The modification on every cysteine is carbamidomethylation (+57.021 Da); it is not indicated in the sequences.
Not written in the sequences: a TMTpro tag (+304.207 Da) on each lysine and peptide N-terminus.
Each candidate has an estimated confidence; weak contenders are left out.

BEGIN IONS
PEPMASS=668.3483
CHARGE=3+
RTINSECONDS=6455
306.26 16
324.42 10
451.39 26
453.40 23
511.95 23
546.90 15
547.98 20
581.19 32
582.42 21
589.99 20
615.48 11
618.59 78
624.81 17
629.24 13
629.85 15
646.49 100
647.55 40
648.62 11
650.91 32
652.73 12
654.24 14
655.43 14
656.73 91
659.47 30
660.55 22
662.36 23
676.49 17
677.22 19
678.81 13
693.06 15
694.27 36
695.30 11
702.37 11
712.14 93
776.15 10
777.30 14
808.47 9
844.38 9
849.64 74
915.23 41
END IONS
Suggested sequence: EQMLDTSSLLQFMR
ID confidence: 0.90
Could also be: -
Elemental formula: C80[13C]7H144N20[15N]2O27S2; Monoisotopic mass: 2002.0188 Da; Intensity explained: 40%; Precursor neutral mass: 2002.023 Da
Annotation: [(306.26, "y2"), (581.19, "y4"), (646.49, "b9-18^2+"), (662.36, "precursor-18^3+"), (677.22, "y5-17"), (694.27, "y5"), (695.30, "y5 iso1"), (712.14, "b10^2+"), (849.64, "b12^2+"), (915.23, "b13^2+")]

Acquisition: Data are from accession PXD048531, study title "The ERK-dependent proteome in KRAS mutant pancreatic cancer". Biological source: Homo sapiens. Sample details: material: cultured cells; health: pancreatic ductal adenocarcinoma (KRAS mutant); extract: total peptides (global proteome); multiplexed conditions: SCH772984 1 uM vs vehicle (DMSO), 1 h and 24 h; fraction: 16. Protease: trypsin. Spectra from Orbitrap Fusion Lumos, fragmentation method CID. Low-resolution MS/MS; allow 0.5 m/z on fragment masses.